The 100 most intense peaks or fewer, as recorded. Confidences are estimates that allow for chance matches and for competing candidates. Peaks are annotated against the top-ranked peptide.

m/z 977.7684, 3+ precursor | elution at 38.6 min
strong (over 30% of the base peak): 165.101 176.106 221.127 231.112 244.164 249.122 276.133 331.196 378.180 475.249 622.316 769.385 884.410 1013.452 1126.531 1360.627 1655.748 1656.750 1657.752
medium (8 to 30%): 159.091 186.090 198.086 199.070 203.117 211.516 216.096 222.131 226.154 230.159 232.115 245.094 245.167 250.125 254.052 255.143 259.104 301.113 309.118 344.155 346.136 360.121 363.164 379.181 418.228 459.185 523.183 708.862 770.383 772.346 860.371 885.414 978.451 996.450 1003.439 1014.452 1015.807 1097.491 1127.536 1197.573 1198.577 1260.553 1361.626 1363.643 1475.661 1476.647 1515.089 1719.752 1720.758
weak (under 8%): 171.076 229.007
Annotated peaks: int QS-H2O (198.086), int QS (216.096), a2 (221.127), a2 iso1 (222.131), y2-H2O (226.154), b2-H2O (231.112), b2-H2O iso1 (232.115), y2 (244.164), int PM[+15.9949] (245.094), y2 iso1 (245.167), b2 (249.122), b2 iso1 (250.125), int SNG (259.104), int FQ (276.133), y3 (331.196), int QSQ (344.155), int SNGS (346.136), int PM[+15.9949]D (360.121), int FQS (363.164), b3-H2O (378.180), b3-H2O iso1 (379.181), y4 (418.228), y5 (475.249), int PM[+15.9949]DY (523.183), y6 (622.316), y7 (769.385), y7 iso1 (770.383), y15^2 (860.371), y8 (884.410), y8 iso1 (885.414), y18^2 (996.450), y9 (1013.452), y9 iso1 (1014.452), y10 (1126.531), y10 iso1 (1127.536), y11 (1197.573), y11 iso1 (1198.577), y12 (1360.627), y12 iso1 (1361.626), y13 (1475.661), y15-CH4SO (1655.748), y15-CH4SO iso1 (1656.750), y15-CH4SO iso2 (1657.752), y15 (1719.752), y15 iso1 (1720.758)
Possible identities:
#1 FTFQSQSNGSKPM[+15.9949]DYALEDFFGSSPK | 0.99
Mass error: -8.0 ppm | Bonds covered: 15 of 25 | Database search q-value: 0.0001 | Species: Flavobacterium johnsoniae | Neutral mass: 2930.283 Da | Order not shown by the fragments: F1-T2, F3-N8, G9-K11, P12-M13, P25-K26

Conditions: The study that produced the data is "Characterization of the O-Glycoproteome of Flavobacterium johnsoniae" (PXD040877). The sample derives from Flavobacterium johnsoniae UW101. Sample details: strain: UW101; material: soluble fraction; extract: SDS-PAGE gel bands, trypsin digest. Digestion enzyme: trypsin. MS instrument: Orbitrap Fusion Lumos.